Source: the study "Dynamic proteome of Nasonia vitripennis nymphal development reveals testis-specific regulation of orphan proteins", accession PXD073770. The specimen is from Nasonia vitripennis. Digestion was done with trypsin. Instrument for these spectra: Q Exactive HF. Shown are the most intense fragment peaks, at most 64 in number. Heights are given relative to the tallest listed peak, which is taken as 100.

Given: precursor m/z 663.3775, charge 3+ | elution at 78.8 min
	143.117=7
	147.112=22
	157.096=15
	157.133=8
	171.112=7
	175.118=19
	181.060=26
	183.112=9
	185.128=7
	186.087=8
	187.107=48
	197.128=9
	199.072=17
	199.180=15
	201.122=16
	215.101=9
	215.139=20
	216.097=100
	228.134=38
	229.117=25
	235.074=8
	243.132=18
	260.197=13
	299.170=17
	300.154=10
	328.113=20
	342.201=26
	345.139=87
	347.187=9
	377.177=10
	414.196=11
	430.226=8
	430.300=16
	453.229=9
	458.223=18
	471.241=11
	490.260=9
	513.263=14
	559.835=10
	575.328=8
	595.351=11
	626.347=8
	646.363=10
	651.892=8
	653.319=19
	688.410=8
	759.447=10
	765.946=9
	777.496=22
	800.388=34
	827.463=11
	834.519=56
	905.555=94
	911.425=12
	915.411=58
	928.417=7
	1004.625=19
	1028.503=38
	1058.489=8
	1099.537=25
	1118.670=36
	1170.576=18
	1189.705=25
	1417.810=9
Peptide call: SQEIIDLANVAGPHIAVLK
Match confidence: 99%
PTMs: none
Theoretical neutral mass: 1987.1102 Da
Precursor mass error: +0.2 ppm
Bonds covered: 14 of 18
Taxon: Nasonia vitripennis
Order taken from the database: S1-Q2, P13-I15, A16-V17
Fragment matches: b2 216.097, y9 905.555, b3 345.139, y8 834.519, y11 1118.670, internal-IID 342.201, internal-ID 229.117, y12 1189.705, y1 147.112, y7 777.496, b3-NH3 328.113, internal-EI-CO 215.139, y10 1004.625, internal-EI 243.132, b4 458.223, b2-NH3 199.072, internal-ID-CO 201.122, y4 430.300, y2 260.197, internal-DLAN 414.196, internal-EIID 471.241, y12^2+ 595.351, internal-DLA 300.154, y11^2+ 559.835, y15^2+ 765.946, y14 1417.810, internal-LA-CO 157.133, internal-AN 186.087, a4 430.226, y13^2+ 651.892, internal-LA 185.128, internal-VA 171.112, internal-VA-CO 143.117
Probable second peptide in the scan: GVAALDFYLSDR (2+, m/z 663.84): b2 157.096, y1 175.118, b3 228.134, b4 299.170, y3 377.177, y4 490.260, y5 653.319, y6 800.388, y7 915.411, y8 1028.503, y9 1099.537, y10 1170.576